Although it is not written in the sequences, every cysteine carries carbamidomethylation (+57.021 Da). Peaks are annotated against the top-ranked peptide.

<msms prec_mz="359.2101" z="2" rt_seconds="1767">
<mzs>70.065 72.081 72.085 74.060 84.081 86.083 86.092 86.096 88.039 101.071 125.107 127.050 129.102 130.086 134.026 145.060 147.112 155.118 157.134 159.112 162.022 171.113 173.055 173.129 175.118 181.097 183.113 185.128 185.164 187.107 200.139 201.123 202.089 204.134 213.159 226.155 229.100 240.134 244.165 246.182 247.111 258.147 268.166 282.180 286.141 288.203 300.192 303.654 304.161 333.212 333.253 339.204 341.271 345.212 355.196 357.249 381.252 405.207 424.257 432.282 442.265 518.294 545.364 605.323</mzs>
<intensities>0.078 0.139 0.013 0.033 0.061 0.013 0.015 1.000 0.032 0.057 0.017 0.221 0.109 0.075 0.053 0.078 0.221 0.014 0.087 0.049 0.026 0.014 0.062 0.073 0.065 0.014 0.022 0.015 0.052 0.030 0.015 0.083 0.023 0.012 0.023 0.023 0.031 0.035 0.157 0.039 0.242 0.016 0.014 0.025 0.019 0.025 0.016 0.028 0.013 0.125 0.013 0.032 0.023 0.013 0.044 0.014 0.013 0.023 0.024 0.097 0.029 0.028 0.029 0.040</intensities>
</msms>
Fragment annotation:
ion	m/z
y(1) +K	147.11
y(2) +V	246.18
y(3) +S	333.21
y(4) +V	432.28
y(5) +L	545.36
b(2) +GD	173.06
b(3) +L	286.14
y(1)-18	129.10
y(1)-17	130.09
a(2)	145.06
a(3)	258.15
int VS-28	159.11
int LV-28	185.16
int VS	187.11
int LV	213.16
int LVS-18	282.18
int LVS	300.19
V immonium	72.08
K-17 immonium	84.08
L/I immonium	86.10
D immonium	88.04
Proposed sequence: GDLVSVK
How sure: 0.98
Other possibilities: none found
PTMs: none; Matched intensity: 56%; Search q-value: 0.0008; Measured neutral mass: 716.406 Da; Stretches of unproven order: G1-D2

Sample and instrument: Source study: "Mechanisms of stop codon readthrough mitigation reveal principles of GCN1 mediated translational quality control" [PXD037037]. The study's record names Caenorhabditis elegans and Homo sapiens. Peptides were generated by digestion with trypsin. The measurements used Q Exactive HF as the mass spectrometer and HCD for fragmentation.